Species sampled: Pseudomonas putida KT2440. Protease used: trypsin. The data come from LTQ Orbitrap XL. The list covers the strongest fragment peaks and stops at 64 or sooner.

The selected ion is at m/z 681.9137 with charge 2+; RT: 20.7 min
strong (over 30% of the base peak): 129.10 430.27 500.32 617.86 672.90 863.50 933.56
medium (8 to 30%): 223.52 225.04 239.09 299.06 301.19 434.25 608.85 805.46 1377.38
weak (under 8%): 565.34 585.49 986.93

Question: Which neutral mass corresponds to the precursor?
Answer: The calculation (m/z − 1.00728) × 2 returns 1361.813 Da.

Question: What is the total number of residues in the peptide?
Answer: Residues: 13.

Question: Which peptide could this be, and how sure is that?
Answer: KATAKPAHKPVSK
Confidence in the match: near certain

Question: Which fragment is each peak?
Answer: y4 430.27; y8 863.50; b5 500.32; prec-H2O++ 672.90; y12++ 617.86; y1-H2O 129.10; b9 933.56; b12++ 608.85; internal KPAH 434.25; b8 805.46; b3 301.19; b11++ 565.34

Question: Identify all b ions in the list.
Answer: b3, b5, b8, b9, b11 and b12.